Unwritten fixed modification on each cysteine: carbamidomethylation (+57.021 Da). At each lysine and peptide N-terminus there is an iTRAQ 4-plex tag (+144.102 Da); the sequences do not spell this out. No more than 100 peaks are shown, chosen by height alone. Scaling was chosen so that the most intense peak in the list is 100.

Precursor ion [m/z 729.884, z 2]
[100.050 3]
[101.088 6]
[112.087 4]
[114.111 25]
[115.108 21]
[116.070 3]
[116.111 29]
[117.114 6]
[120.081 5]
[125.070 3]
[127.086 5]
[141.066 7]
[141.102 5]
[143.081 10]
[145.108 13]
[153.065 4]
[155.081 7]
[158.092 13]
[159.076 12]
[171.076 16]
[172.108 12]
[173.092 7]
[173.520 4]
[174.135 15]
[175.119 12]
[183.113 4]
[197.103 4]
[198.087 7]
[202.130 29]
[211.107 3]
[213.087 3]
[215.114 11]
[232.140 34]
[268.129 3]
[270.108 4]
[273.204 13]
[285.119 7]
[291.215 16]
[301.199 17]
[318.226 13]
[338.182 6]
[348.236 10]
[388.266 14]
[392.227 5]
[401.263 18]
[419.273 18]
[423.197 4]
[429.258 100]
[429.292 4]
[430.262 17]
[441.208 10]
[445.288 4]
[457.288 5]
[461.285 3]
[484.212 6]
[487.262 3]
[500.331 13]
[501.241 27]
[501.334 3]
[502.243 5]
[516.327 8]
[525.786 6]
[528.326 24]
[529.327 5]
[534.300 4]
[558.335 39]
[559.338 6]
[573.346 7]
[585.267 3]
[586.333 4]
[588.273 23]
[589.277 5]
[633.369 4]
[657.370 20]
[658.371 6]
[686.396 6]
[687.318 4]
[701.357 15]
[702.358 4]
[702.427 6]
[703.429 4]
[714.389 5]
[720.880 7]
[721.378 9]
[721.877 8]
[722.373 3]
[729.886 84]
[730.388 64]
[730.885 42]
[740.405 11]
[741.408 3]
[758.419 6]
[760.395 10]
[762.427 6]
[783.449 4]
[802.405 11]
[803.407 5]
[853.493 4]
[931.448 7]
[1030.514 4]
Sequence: GVQVETISPGDGR (99%)
Elemental formula: C58[13C]3H103N18[15N]O22 | Theoretical neutral mass: 1457.7596 Da | Share of listed intensity explained: 69% | Backbone bonds with an ion: 10 of 12 | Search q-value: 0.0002 | Protein match: Peptidyl-prolyl cis-trans isomerase FKBP1A (FKBP1A, P62942) | Location: 2-14 | Species: Homo sapiens | Residues whose order the peaks leave open: P9-D11
Peak identities:
112.09: R-NH3 immonium
114.11: reporter
115.11: reporter
116.11: reporter
117.11: reporter
127.09: internal PG-CO
145.11: intact tag
155.08: internal PG
158.09: y1-NH3+
174.14: a1+
175.12: y1+
202.13: b1+
215.11: y2-NH3+
232.14: y2+
270.11: internal PGD
273.20: a2+
301.20: b2+
401.26: a3+
429.26: b3+
430.26: b3+ 13C
484.21: y5-NH3+
500.33: a4+
501.24: y5+
501.33: a4+ 13C
502.24: y5+ 13C
528.33: b4+
529.33: b4+ 13C
588.27: y6+
589.28: y6+ 13C
657.37: b5+
658.37: b5+ 13C
701.36: y7+
702.36: y7+ 13C
720.88: p-H2O++
721.38: p-NH3++
721.88: p-NH3++ 13C
722.37: p-NH3++ 13C2
729.89: p++
730.39: p++ 13C
730.89: p++ 13C2
740.41: b6-H2O+
741.41: b6-H2O+ 13C
758.42: b6+
802.41: y8+
803.41: y8+ 13C
853.49: b7-H2O+
931.45: y9+
1030.51: y10+

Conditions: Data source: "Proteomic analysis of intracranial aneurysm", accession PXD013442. Source species: Homo sapiens. Pooled tissue disrupted in liquid nitrogen, lysed in 0.5% SDS/100 mM TEAB, BCA assay; serum pooled and depleted with MARS-14 column; iTRAQ labelling; LC-MS/MS on LTQ Orbitrap. Sample details: material: brain vessel tissue; groups in itraq mix: control and three intracranial aneurysm subgroups (pooled). Digest: trypsin. Instrument: LTQ Orbitrap (fragmentation by HCD).